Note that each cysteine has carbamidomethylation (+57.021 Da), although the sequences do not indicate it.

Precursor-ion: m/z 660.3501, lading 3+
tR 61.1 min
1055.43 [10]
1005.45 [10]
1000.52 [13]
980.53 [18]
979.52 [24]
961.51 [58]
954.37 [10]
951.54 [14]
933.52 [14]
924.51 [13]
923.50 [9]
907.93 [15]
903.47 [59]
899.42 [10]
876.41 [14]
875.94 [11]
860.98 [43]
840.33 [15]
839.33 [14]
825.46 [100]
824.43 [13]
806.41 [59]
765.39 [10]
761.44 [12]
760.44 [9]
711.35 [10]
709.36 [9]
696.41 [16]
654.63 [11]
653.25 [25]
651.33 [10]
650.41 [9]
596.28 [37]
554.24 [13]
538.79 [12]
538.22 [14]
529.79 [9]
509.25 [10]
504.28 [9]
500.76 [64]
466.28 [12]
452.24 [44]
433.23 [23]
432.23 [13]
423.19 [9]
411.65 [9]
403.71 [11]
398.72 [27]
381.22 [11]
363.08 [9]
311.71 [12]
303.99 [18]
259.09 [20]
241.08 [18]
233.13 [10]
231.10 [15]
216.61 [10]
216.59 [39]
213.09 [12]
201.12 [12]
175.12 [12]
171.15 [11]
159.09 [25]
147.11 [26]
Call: EEAPSLRPVPPPISGGGYR (secure, 99%)
PTMs: none; Chemical formula: C88H139N25O27; Theoretical neutral mass: 1978.0272 Da; Mass error: +0.6 ppm; Matched intensity: 51%; Cleavages seen: 9 of 18; From protein: Fibrinogen beta chain (FGB, P02676); Organism: Bos taurus; Residues the ladder does not order: P4-V9, G15-Y18
Peak identities:
175.12  y1
201.12  int SL
231.10  a2
241.08  b2-H2O
259.09  b2
403.71  y8^2
452.24  y9^2
500.76  y10^2
509.25  y5
529.79  b10-H2O^2
538.79  b10^2
596.28  y6
709.36  y7
765.39  b7-H2O
806.41  y8
825.46  y16^2
860.98  y17^2
903.47  y9
961.51  b9-H2O
979.52  b9
1000.52  y10
Probable second peptide in the scan: YPIEHGIITNWDDM(ox)EK [z=3] - y1 147.11, y3 423.19, y4 538.22, y5 653.25, b8 923.50

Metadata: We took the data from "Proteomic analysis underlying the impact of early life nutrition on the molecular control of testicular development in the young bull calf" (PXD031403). Sample from Bos taurus. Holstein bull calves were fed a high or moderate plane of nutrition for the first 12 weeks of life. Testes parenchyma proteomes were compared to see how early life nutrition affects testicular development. Conditions of this sample: material: testes parenchyma. The protease used was trypsin. Spectra were acquired by HCD fragmentation; the instrument was Q Exactive.